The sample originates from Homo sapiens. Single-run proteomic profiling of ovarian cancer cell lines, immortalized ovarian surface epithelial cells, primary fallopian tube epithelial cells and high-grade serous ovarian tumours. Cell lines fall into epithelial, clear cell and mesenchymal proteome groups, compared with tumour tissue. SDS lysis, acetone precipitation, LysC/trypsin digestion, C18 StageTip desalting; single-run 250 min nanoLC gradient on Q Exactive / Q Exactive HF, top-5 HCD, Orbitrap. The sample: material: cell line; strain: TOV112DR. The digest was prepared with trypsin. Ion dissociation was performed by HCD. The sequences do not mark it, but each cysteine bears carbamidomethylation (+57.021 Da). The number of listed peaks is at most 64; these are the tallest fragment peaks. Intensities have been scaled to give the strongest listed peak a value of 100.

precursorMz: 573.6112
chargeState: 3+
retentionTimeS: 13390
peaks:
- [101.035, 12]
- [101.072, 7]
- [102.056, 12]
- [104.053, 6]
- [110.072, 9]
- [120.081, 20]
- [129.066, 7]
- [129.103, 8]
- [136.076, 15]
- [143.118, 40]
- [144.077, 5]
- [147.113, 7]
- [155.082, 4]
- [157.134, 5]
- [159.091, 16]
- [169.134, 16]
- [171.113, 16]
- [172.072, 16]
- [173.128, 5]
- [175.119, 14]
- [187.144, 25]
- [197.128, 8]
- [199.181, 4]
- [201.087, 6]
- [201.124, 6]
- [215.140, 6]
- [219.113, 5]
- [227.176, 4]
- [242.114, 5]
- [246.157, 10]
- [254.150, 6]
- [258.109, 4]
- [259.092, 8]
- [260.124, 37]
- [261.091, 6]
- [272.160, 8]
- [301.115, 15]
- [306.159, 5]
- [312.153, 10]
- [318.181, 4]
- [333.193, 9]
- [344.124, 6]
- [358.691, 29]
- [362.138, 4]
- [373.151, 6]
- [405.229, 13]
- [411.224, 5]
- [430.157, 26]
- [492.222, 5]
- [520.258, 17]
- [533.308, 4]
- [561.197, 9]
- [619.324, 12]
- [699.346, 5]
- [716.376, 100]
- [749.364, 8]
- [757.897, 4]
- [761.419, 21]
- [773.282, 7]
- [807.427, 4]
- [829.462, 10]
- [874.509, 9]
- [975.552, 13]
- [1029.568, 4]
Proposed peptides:
- [Carbamyl]-GAEEMETVIPVDVMR, 99%
Modified residues: carbamylation on the N-terminus
Protein: Parkinson disease protein 7 (PARK7, Q99497)
Species: Homo sapiens
Neutral mass: 1717.812 Da
Residues the ladder does not order: T7-V8
Assignments: 175.12 (y1) | 306.16 (y2) | 405.23 (y3) | 520.26 (y4) | 619.32 (y5) | 716.38 (y6) | 358.69 (y6^2) | 829.46 (y7) | 1029.57 (y9) | 101.04 (b1) | 172.07 (b2) | 301.12 (b3) | 430.16 (b4) | 561.20 (b5) | 699.35 (y6-NH3) | 773.28 (b7-H2O) | 144.08 (a2) | 169.13 (int PV-CO) | 173.13 (int TV-CO) | 197.13 (int PV) | 201.09 (int AE) | 201.12 (int TV) | 259.09 (int EE) | 261.09 (int EM) | 312.15 (int PVD) | 362.14 (int MET) | 411.22 (int PVDV) | 102.06 (imm(E)) | 104.05 (imm(M))